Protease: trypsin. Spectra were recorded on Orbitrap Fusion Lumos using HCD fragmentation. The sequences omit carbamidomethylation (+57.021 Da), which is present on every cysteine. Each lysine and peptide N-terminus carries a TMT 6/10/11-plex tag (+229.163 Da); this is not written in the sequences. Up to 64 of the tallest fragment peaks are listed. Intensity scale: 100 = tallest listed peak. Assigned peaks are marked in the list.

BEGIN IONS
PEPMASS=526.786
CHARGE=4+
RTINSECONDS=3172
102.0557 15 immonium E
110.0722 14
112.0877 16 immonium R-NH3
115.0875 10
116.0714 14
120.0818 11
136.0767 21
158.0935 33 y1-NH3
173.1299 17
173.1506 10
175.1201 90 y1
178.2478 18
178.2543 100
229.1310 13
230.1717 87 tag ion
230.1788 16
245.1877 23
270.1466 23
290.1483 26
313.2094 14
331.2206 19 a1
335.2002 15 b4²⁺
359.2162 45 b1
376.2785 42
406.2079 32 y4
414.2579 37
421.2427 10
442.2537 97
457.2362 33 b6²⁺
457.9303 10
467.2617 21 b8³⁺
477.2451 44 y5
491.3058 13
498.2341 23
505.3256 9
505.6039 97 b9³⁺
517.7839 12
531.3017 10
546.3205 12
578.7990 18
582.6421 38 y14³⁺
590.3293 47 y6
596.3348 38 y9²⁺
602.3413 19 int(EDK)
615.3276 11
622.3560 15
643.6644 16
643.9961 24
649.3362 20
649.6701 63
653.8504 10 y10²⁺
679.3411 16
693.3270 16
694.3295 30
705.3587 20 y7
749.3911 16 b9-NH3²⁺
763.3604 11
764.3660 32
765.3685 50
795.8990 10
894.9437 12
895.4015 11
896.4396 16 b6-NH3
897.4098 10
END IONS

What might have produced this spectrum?
EPGREDKEDIASGSR
Assignment confidence: 0.99
Alternatives: nothing close

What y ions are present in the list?
y1, y4, y5, y6, y7, y9, y10 and y14.